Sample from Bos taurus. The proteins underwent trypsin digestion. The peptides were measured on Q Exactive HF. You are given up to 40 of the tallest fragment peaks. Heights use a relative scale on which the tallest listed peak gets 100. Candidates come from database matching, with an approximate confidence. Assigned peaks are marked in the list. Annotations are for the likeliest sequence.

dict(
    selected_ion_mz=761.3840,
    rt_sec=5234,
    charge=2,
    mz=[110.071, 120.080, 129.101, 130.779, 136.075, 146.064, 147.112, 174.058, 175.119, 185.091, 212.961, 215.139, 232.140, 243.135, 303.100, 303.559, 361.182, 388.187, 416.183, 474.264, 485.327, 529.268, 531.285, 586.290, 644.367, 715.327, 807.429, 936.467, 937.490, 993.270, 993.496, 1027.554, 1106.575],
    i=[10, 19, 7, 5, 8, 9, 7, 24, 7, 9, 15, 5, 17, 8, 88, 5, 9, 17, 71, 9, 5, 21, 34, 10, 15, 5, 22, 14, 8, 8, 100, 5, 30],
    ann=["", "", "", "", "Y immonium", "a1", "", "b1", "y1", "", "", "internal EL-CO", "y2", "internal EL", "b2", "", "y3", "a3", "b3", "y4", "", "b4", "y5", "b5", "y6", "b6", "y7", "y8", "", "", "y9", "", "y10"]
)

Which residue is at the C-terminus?
R = arginine.

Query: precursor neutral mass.
The expression (m/z − 1.00728) × 2 evaluates to 1520.753 Da.

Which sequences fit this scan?
(+42.01)-MELLGEYIGLEGR
Confidence: 99%
Could also be: -

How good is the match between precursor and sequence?
Calculated m/z: 761.3845; error: -0.7 ppm.

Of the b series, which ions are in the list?
b1, b2, b3, b4, b5 and b6.

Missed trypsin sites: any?
Missed cleavages: none.

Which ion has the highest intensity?
mz=993.496; ion=y9; description=the last 9 residues (GEYIGLEGR), charge 1+